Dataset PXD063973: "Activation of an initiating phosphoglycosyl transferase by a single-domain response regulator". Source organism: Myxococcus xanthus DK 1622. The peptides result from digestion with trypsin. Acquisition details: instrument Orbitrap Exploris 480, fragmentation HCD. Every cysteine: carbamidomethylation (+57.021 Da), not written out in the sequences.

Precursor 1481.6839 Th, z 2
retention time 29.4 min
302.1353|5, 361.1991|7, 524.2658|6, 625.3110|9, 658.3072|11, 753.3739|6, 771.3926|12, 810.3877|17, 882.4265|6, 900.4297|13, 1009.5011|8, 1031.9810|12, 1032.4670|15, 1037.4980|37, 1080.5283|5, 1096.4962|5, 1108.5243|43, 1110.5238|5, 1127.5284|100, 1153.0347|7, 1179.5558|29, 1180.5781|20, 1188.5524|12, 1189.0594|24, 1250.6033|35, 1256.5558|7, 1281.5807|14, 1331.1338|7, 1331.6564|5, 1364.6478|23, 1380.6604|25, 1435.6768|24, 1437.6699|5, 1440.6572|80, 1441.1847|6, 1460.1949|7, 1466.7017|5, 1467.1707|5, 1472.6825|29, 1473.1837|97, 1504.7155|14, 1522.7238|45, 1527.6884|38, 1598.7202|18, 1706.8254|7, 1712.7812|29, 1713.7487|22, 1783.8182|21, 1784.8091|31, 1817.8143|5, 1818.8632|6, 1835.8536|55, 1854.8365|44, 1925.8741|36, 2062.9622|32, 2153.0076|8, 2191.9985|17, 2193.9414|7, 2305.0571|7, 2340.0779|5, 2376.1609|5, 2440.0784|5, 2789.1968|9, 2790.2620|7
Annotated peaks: 361.1991 (y2 +WR), 524.2658 (y3 +Y), 625.3110 (y4 +T), 753.3739 (y5 +Q), 810.3877 (y6 +G), 1127.5284 (y9 +PGY), 1256.5558 (y10 +E), 1440.6572 (y12 +PS), 1527.6884 (y13 +S), 1598.7202 (y14 +A), 1712.7812 (y15 +N), 1783.8182 (y16 +A), 1854.8365 (y17 +A), 1925.8741 (y18 +A), 2062.9622 (y19 +H), 1031.9810 (y19 2+), 2191.9985 (y20 +E), 1096.4962 (y20 2+), 2305.0571 (y21 +L), 1153.0347 (y21 2+), 1188.5524 (y22 2+ +A), 1281.5807 (y24 2+ +GE), 1331.1338 (y25 2+ +V), 1380.6604 (y26 2+ +V), 302.1353 (b3 +SDV), 658.3072 (b7), 771.3926 (b8 +L), 900.4297 (b9 +E), 1037.4980 (b10 +H), 1108.5243 (b11 +A), 1179.5558 (b12 +A), 1250.6033 (b13 +A), 1364.6478 (b14 +N), 1435.6768 (b15 +A), 1522.7238 (b16 +S), 1706.8254 (b18 +PS), 1835.8536 (b19 +E), 2153.0076 (b22 +PGY), 882.4265 (b9-H2O), 1504.7155 (b16-H2O), 1817.8143 (b19-H2O), 1009.5011 (a10), 1080.5283 (a11), 1472.6825 (prec-H2O 2+), 1473.1837 (prec-NH3 2+), 1189.0594 (y22 2+ M+1), 1784.8091 (y16 M+1)
Proposed peptides:
1. SDVVGEALEHAAANASPSEPGYGQTYWR - 0.99
Molecular formula: C129H188N36O45
Theoretical neutral mass: 2961.3529 Da
Precursor error: +0.1 ppm
Bond coverage: 21 of 27
Order not shown by the fragments: S1-D2, G5-E6, P17-S18, P20-Y22, W27-R28